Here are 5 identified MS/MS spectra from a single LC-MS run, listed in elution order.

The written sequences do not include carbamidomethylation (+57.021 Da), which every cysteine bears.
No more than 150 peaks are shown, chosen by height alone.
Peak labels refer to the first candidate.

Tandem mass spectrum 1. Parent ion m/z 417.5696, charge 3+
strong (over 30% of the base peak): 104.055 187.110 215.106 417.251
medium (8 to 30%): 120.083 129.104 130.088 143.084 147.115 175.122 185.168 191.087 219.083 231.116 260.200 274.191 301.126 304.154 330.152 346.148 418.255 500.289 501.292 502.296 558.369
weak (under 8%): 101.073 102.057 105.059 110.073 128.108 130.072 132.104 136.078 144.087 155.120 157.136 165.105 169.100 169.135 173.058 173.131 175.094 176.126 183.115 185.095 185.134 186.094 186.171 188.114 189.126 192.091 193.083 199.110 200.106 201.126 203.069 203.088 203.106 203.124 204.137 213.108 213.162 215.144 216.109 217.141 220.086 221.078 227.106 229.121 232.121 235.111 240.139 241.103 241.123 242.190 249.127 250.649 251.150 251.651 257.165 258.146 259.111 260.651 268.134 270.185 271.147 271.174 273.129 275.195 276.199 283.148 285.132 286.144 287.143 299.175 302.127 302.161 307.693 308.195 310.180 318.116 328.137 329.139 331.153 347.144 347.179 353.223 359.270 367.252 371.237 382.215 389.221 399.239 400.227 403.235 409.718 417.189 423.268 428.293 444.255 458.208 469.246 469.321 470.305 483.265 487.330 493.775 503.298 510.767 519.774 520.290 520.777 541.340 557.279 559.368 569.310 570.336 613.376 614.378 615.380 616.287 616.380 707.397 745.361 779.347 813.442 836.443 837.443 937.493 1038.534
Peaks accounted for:
| m/z | ion |
|---|---|
| 147.115 | y1+ +K |
| 260.200 | y2+ +L |
| 423.268 | y3+ +Y |
| 570.336 | y4+ +F |
| 707.397 | y5+ +H |
| 836.443 | y6+ +E |
| 937.493 | y7+ +T |
| 469.246 | y7++ |
| 1038.534 | y8+ +T |
| 519.774 | y8++ |
| 569.310 | y9++ +V |
| 213.162 | b2+ +IV |
| 129.104 | y1-H2O+ |
| 130.088 | y1-NH3+ |
| 242.190 | y2-H2O+ |
| 409.718 | y6-H2O++ |
| 510.767 | y8-H2O++ |
| 185.168 | a2+ |
| 102.057 | E immonium |
| 110.073 | H immonium |
| 120.083 | F immonium |
| 136.078 | Y immonium |
| 186.171 | a2+ isotope |
| 837.443 | y6+ isotope |
ID: IVTTEHFYLK
Posterior probability: 90%
Modifications: none
Calculated monoisotopic mass: 1249.6707 Da
Precursor error: +13.0 ppm

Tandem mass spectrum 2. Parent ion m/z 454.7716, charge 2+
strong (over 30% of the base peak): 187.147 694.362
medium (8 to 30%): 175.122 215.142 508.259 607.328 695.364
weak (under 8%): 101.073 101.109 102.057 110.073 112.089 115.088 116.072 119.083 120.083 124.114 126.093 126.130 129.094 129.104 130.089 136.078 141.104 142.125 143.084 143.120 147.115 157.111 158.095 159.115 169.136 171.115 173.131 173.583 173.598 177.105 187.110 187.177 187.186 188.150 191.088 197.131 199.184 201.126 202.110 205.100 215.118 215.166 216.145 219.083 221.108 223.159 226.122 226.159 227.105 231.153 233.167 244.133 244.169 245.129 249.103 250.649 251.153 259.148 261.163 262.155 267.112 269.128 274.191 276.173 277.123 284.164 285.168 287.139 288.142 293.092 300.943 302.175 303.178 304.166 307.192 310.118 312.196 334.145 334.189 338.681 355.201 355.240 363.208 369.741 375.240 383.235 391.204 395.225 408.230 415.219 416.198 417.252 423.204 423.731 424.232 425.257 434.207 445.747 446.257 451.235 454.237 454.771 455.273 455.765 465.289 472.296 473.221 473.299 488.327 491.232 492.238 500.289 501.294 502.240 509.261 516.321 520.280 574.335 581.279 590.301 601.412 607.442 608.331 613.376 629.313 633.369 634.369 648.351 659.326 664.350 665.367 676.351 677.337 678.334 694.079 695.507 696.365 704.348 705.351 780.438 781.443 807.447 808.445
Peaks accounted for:
| m/z | ion |
|---|---|
| 147.115 | y1+ +K |
| 244.169 | y2+ +P |
| 520.280 | y4+ +FE |
| 633.369 | y5+ +L |
| 780.438 | y6+ +F |
| 276.173 | b2+ +KF |
| 665.367 | b5+ +LFE |
| 130.089 | y1-NH3+ |
| 355.201 | y3-H2O+ |
| 259.148 | b2-NH3+ |
| 648.351 | b5-NH3+ |
| 101.109 | a1+ |
| 446.257 | prec-NH3++ |
| 120.083 | F immonium |
| 634.369 | y5+ isotope |
| 781.443 | y6+ isotope |
ID: KFLFEPK
Posterior probability: 90%
Modifications: none
Calculated monoisotopic mass: 907.5167 Da
Precursor error: +13.1 ppm

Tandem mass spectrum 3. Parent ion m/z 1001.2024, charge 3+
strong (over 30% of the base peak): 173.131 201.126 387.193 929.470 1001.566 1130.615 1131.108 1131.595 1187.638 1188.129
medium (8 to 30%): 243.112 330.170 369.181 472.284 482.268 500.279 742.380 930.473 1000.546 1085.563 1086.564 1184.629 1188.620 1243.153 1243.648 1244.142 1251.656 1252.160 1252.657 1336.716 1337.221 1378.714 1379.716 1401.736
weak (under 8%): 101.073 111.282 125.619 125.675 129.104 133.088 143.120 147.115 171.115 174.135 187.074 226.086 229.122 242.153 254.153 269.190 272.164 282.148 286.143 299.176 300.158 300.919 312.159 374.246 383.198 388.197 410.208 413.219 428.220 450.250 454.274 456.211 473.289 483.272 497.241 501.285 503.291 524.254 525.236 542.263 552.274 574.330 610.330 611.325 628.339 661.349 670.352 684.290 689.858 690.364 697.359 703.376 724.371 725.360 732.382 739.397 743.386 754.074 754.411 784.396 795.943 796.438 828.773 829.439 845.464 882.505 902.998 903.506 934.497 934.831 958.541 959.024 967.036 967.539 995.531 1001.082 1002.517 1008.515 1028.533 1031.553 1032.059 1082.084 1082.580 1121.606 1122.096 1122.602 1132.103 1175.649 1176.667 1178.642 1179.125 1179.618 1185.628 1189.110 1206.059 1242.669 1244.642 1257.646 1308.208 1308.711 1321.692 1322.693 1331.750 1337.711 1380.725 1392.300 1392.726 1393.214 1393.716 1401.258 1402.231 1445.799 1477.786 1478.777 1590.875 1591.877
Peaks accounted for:
| m/z | ion |
|---|---|
| 147.115 | y1+ +K |
| 374.246 | y3+ +QV |
| 503.291 | y4+ +E |
| 574.330 | y5+ +A |
| 703.376 | y6+ +E |
| 929.470 | y8+ +PE |
| 1028.533 | y9+ +V |
| 1085.563 | y10+ +G |
| 1184.629 | y11+ +V |
| 1321.692 | y12+ +H |
| 661.349 | y12++ |
| 1378.714 | y13+ +G |
| 689.858 | y13++ |
| 1477.786 | y14+ +V |
| 739.397 | y14++ |
| 1590.875 | y15+ +L |
| 795.943 | y15++ |
| 902.998 | y17++ +TI |
| 967.036 | y18++ +Q |
| 1031.553 | y19++ +E |
| 1082.084 | y20++ +T |
| 1130.615 | y21++ +P |
| 1187.638 | y22++ +N |
| 1251.656 | y23++ +Q |
| 1308.208 | y24++ +I |
| 1336.716 | y25++ +G |
| 1401.258 | y26++ +E |
| 934.497 | y26+++ |
| 201.126 | b2+ +TV |
| 330.170 | b3+ +E |
| 387.193 | b4+ +G |
| 500.279 | b5+ +I |
| 628.339 | b6+ +Q |
| 742.380 | b7+ +N |
| 959.024 | b18++ |
| 129.104 | y1-H2O+ |
| 1121.606 | y21-H2O++ |
| 1178.642 | y22-H2O++ |
| 1179.125 | y22-NH3++ |
| 1242.669 | y23-H2O++ |
| 1243.153 | y23-NH3++ |
| 1392.726 | y26-NH3++ |
| 312.159 | b3-H2O+ |
| 369.181 | b4-H2O+ |
| 482.268 | b5-H2O+ |
| 610.330 | b6-H2O+ |
| 724.371 | b7-H2O+ |
| 725.360 | b7-NH3+ |
| 173.131 | a2+ |
| 472.284 | a5+ |
| 995.531 | prec-NH3+++ |
| 143.120 | internal-GI-CO |
| 171.115 | internal-GI |
| 187.074 | internal-EG |
| 229.122 | internal-VE |
| 242.153 | internal-IQ |
| 243.112 | internal-QN |
| 254.153 | internal-GVP |
| 282.148 | internal-EGI-H2O |
| 286.143 | internal-VEG |
| 299.176 | internal-GIQ |
| 300.158 | internal-EGI |
| 383.198 | internal-GVPE |
| 413.219 | internal-GIQN |
| 428.220 | internal-EGIQ |
| 456.211 | internal-PTEQ |
| 670.352 | internal-PTEQTI |
| 684.290 | internal-PEEAEQ |
| 101.073 | Q immonium |
| 174.135 | a2+ isotope |
| 388.197 | b4+ isotope |
| 473.289 | a5+ isotope |
| 483.272 | b5-H2O+ isotope |
| 501.285 | b5+ isotope |
| 690.364 | y13++ isotope |
| 743.386 | b7+ isotope |
| 796.438 | y15++ isotope |
| 903.506 | y17++ isotope |
| 930.473 | y8+ isotope |
| 934.831 | y26+++ isotope |
| 967.539 | y18++ isotope |
| 1032.059 | y19++ isotope |
| 1082.580 | y20++ isotope |
| 1086.564 | y10+ isotope |
| 1131.108 | y21++ isotope |
| 1179.618 | y22-NH3++ isotope |
| 1185.628 | y11+ isotope |
| 1243.648 | y23-NH3++ isotope |
| 1244.142 | y23-NH3++ 2nd isotope |
| 1244.642 | y23-NH3++ 3rd isotope |
| 1252.160 | y23++ isotope |
| 1252.657 | y23++ 2nd isotope |
| 1308.711 | y24++ isotope |
| 1322.693 | y12+ isotope |
| 1337.221 | y25++ isotope |
| 1337.711 | y25++ 2nd isotope |
| 1379.716 | y13+ isotope |
| 1380.725 | y13+ 2nd isotope |
| 1478.777 | y14+ isotope |
| 1591.877 | y15+ isotope |
ID: TVEGIQNPTEQTILVGHVGVPEEAEQVK
Posterior probability: 99%
Modifications: none
Calculated monoisotopic mass: 3000.5404 Da
Precursor error: +15.0 ppm

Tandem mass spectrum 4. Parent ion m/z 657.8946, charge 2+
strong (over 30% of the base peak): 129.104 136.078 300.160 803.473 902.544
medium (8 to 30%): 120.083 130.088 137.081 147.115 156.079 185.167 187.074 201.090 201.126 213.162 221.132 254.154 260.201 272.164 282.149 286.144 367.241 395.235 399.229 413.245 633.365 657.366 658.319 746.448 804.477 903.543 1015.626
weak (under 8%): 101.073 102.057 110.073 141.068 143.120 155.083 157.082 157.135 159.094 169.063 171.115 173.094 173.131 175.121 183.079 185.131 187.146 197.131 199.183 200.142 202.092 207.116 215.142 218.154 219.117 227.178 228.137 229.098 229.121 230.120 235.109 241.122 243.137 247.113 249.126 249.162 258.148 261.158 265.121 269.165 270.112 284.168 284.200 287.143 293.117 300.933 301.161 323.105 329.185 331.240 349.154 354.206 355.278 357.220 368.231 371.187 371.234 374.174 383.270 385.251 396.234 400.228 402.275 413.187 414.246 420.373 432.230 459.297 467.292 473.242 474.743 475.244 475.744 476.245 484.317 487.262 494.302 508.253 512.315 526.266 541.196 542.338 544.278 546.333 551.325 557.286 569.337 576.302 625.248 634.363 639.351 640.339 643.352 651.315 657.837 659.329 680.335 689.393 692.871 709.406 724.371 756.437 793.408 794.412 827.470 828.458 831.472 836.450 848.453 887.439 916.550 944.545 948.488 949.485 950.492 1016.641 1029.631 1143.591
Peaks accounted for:
| m/z | ion |
|---|---|
| 147.115 | y1+ +K |
| 260.201 | y2+ +I |
| 331.240 | y3+ +A |
| 402.275 | y4+ +A |
| 459.297 | y5+ +G |
| 546.333 | y6+ +S |
| 633.365 | y7+ +S |
| 746.448 | y8+ +I |
| 803.473 | y9+ +G |
| 902.544 | y10+ +V |
| 1015.626 | y11+ +L |
| 187.074 | b2+ +EG |
| 300.160 | b3+ +I |
| 413.245 | b4+ +L |
| 512.315 | b5+ +V |
| 569.337 | b6+ +G |
| 129.104 | y1-H2O+ |
| 130.088 | y1-NH3+ |
| 385.251 | y4-NH3+ |
| 169.063 | b2-H2O+ |
| 282.149 | b3-H2O+ |
| 395.235 | b4-H2O+ |
| 494.302 | b5-H2O+ |
| 551.325 | b6-H2O+ |
| 102.057 | a1+ |
| 272.164 | a3+ |
| 484.317 | a5+ |
| 143.120 | internal-GI-CO |
| 157.135 | internal-AI-CO |
| 171.115 | internal-GI |
| 173.131 | internal-IS-CO |
| 185.131 | internal-AI |
| 185.167 | internal-LV-CO |
| 199.183 | internal-IL-CO |
| 201.126 | internal-IS |
| 213.162 | internal-LV |
| 227.178 | internal-IL |
| 258.148 | internal-GIS |
| 284.200 | internal-GIL |
| 357.220 | internal-VGIS |
| 383.270 | internal-GILV |
| 301.161 | b3+ isotope |
| 396.234 | b4-H2O+ isotope |
| 414.246 | b4+ isotope |
| 634.363 | y7+ isotope |
| 804.477 | y9+ isotope |
| 903.543 | y10+ isotope |
ID: EGILVGISSGAAIK
Posterior probability: 99%
Modifications: none
Calculated monoisotopic mass: 1313.7555 Da
Precursor error: +14.6 ppm

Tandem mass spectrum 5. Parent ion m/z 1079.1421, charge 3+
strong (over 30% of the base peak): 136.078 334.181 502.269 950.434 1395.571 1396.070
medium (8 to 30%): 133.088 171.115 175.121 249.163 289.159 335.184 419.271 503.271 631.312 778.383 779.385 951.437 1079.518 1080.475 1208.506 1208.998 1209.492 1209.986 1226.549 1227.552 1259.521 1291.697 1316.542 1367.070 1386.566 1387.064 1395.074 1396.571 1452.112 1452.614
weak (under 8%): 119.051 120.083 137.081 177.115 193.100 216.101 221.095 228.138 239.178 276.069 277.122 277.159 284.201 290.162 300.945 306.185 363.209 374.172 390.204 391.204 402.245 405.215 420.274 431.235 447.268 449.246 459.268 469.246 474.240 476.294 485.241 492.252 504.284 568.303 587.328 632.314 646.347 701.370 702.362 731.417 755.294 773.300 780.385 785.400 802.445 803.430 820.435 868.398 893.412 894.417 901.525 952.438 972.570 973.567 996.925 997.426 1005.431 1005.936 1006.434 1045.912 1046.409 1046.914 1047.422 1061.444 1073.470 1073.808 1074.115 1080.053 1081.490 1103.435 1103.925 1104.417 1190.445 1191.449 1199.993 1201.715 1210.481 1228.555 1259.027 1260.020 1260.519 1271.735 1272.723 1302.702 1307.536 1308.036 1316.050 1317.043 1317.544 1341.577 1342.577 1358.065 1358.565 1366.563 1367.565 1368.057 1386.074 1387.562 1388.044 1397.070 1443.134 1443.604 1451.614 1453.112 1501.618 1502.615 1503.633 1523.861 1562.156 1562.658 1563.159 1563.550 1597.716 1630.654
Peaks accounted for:
| m/z | ion |
|---|---|
| 175.121 | y1+ +R |
| 405.215 | y3+ +TE |
| 502.269 | y4+ +P |
| 631.312 | y5+ +E |
| 778.383 | y6+ +F |
| 893.412 | y7+ +D |
| 950.434 | y8+ +G |
| 1226.549 | y10+ +FE |
| 1341.577 | y11+ +D |
| 1501.618 | y12+ +C |
| 1630.654 | y13+ +E |
| 1045.912 | y16++ +HCY |
| 1103.435 | y17++ +D |
| 1208.506 | y19++ +PI |
| 1259.027 | y20++ +T |
| 1316.050 | y21++ +N |
| 1366.563 | y22++ +T |
| 1395.074 | y23++ +G |
| 1451.614 | y24++ +L |
| 171.115 | b2+ +IG |
| 334.181 | b3+ +Y |
| 447.268 | b4+ +L |
| 504.284 | b5+ +G |
| 820.435 | b8+ +TNT |
| 1005.431 | b17++ |
| 485.241 | y4-NH3+ |
| 1199.993 | y19-NH3++ |
| 1307.536 | y21-NH3++ |
| 1358.065 | y22-NH3++ |
| 1386.074 | y23-H2O++ |
| 1386.566 | y23-NH3++ |
| 587.328 | b6-H2O+ |
| 701.370 | b7-H2O+ |
| 702.362 | b7-NH3+ |
| 306.185 | a3+ |
| 419.271 | a4+ |
| 476.294 | a5+ |
| 1073.470 | prec-NH3+++ |
| 193.100 | internal-GY-CO |
| 216.101 | internal-TN |
| 221.095 | internal-GY |
| 249.163 | internal-YL-CO |
| 276.069 | internal-CD |
| 277.122 | internal-FE |
| 277.159 | internal-YL |
| 374.172 | internal-GTNT |
| 391.204 | internal-GYLG |
| 120.083 | F immonium |
| 136.078 | Y immonium |
| 137.081 | Y immonium isotope |
| 335.184 | b3+ isotope |
| 420.274 | a4+ isotope |
| 503.271 | y4+ isotope |
| 632.314 | y5+ isotope |
| 779.385 | y6+ isotope |
| 780.385 | y6+ 2nd isotope |
| 894.417 | y7+ isotope |
| 951.437 | y8+ isotope |
| 952.438 | y8+ 2nd isotope |
| 1005.936 | b17++ isotope |
| 1006.434 | b17++ 2nd isotope |
| 1046.409 | y16++ isotope |
| 1046.914 | y16++ 2nd isotope |
| 1047.422 | y16++ 3rd isotope |
| 1073.808 | prec-NH3+++ isotope |
| 1208.998 | y19++ isotope |
| 1209.492 | y19++ 2nd isotope |
| 1209.986 | y19++ 3rd isotope |
| 1227.552 | y10+ isotope |
| 1228.555 | y10+ 2nd isotope |
| 1259.521 | y20++ isotope |
| 1260.020 | y20++ 2nd isotope |
| 1260.519 | y20++ 3rd isotope |
| 1308.036 | y21-NH3++ isotope |
| 1316.542 | y21++ isotope |
| 1317.043 | y21++ 2nd isotope |
| 1317.544 | y21++ 3rd isotope |
| 1342.577 | y11+ isotope |
| 1358.565 | y22-NH3++ isotope |
| 1367.070 | y22++ isotope |
| 1367.565 | y22++ 2nd isotope |
| 1368.057 | y22++ 3rd isotope |
| 1387.064 | y23-NH3++ isotope |
| 1387.562 | y23-NH3++ 2nd isotope |
| 1395.571 | y23++ isotope |
| 1396.070 | y23++ 2nd isotope |
| 1396.571 | y23++ 3rd isotope |
| 1452.112 | y24++ isotope |
| 1452.614 | y24++ 2nd isotope |
| 1453.112 | y24++ 3rd isotope |
| 1502.615 | y12+ isotope |
ID: IGYLGTNTPIDHCYECDFEGDFEPTER
Posterior probability: 99%
Modifications: only the fixed ones
Calculated monoisotopic mass: 3234.3546 Da
Precursor error: +15.4 ppm

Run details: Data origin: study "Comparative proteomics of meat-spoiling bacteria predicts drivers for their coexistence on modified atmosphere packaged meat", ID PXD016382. The sample: material: bacterial cells; medium: meat simulation medium; time: exponential growth phase. Digest: trypsin. Precursors were fragmented using HCD; instrument: Q Exactive HF-X.